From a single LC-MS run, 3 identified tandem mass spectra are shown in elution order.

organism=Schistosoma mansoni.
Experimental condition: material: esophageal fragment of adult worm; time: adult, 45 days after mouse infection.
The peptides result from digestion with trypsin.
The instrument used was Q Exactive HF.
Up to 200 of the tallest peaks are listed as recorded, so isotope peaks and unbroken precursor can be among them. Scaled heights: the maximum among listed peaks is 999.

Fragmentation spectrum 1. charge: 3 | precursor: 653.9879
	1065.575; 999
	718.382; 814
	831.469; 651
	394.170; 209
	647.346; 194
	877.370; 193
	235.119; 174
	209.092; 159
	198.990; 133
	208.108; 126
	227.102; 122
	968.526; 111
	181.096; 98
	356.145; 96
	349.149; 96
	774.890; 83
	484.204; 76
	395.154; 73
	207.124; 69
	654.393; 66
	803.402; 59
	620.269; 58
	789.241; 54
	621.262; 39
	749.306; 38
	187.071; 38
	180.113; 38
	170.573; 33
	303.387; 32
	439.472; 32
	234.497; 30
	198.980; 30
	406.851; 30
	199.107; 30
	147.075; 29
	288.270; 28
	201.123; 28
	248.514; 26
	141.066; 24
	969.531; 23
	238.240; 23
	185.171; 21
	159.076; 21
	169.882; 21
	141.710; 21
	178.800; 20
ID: QPADPEEQPHLASANLSR [90%]
Molecular formula: C82H130N26O30
Precursor mass error: -1.4 ppm
Bonds covered: 6 of 17
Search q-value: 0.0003
Order taken from the database: Q1-D4, P5-Q8, S13-R18
Marked peaks: internal AS-H2O = 141.066, internal AS = 159.076, internal AD = 187.071, internal PE-CO = 199.107, internal LS = 201.123, internal PH-CO = 207.124, b2-H2O+ = 208.108, b2-NH3+ = 209.092, internal PE = 227.102, internal PH = 235.119, internal PEE = 356.145, b4-H2O+ = 394.170, b4-NH3+ = 395.154, internal PEEQ = 484.204, b6-H2O+ = 620.269, y6+ = 647.346, y7+ = 718.382, b7-H2O+ = 749.306, y14++ = 774.890, y8+ = 831.469, b8-H2O+ = 877.370, y9+ = 968.526, y9+ isotope = 969.531, y10+ = 1065.575

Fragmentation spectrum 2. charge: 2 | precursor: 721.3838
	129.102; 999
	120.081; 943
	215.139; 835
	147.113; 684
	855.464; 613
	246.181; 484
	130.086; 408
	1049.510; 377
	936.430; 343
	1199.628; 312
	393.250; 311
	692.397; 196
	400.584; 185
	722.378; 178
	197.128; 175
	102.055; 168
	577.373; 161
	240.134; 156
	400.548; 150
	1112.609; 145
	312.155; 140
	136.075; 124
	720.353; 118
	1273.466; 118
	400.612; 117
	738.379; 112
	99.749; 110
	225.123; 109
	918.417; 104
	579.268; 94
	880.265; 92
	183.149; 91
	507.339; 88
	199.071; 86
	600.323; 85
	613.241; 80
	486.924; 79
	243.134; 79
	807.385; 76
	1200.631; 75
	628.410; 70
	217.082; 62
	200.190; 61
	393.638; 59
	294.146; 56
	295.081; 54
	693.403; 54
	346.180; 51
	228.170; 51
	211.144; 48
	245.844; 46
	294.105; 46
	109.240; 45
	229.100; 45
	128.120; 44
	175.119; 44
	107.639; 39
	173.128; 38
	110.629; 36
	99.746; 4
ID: ELSEKYDAIFVK [99%]
Molecular formula: C67H104N14O21
Precursor mass error: +2.1 ppm
Bonds covered: 9 of 11
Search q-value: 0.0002
Order taken from the database: E1-L2, E4-K5
Marked peaks: a1+ = 102.055, Imm-F = 120.081, y1-H2O+ = 129.102, y1-NH3+ = 130.086, Imm-Y = 136.075, y1+ = 147.113, internal SE-H2O = 199.071, a2+ = 215.139, internal SE = 217.082, b2-H2O+ = 225.123, y2-H2O+ = 228.170, b2+ = 243.134, y2+ = 246.181, b3-H2O+ = 312.155, y3+ = 393.250, y5+ = 577.373, y10++ = 600.323, y6+ = 692.397, y6+ isotope = 693.403, y7+ = 855.464, b8-H2O+ = 918.417, b8+ = 936.430, b9+ = 1049.510, y9+ = 1112.609, y10+ = 1199.628, y10+ isotope = 1200.631

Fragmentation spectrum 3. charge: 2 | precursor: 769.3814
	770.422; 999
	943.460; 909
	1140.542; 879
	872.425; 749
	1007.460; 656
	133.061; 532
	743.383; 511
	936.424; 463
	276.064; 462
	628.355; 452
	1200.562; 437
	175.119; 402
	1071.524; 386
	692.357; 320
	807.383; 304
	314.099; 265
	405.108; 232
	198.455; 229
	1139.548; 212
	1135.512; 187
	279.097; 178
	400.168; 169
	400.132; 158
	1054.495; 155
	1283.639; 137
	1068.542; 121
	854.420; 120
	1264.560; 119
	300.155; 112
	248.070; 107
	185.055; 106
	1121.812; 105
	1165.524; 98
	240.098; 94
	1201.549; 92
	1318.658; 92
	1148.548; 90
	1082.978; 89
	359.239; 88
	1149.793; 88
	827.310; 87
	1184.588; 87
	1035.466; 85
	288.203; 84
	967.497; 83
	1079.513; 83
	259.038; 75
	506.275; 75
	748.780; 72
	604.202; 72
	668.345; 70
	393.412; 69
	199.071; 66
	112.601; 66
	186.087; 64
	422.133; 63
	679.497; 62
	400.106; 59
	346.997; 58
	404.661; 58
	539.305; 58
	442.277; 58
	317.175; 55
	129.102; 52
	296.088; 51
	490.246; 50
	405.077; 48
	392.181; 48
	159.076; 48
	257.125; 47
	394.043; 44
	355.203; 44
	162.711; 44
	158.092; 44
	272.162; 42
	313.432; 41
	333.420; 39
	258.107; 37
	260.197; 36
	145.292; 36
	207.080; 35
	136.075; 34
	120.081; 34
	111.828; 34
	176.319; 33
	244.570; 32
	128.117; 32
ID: ADLVGADDIENHLR [90%]
Molecular formula: C64H104N20O24
Precursor mass error: -3.2 ppm
Bonds covered: 6 of 13
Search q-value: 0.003
Order taken from the database: A1-L3, G5-I9, N11-H12
Marked peaks: y1-NH3+ = 158.092, a2+ = 159.076, y1+ = 175.119, a3+ = 272.162, y2+ = 288.203, b3+ = 300.155, y4+ = 539.305, y5+ = 668.345, y10+ = 1139.548
Apparently also in the isolation window: DC(cam)EQAEDWM(ox)AIR (2+, m/z 770.31): b2+ = 276.064, y3+ = 359.239, b3+ = 405.108, y4+ = 506.275, b5+ = 604.202, y5+ = 692.357, y6+ = 807.383, y7+ = 936.424, y8+ = 1007.460, y9+ = 1135.512, y10+ = 1264.560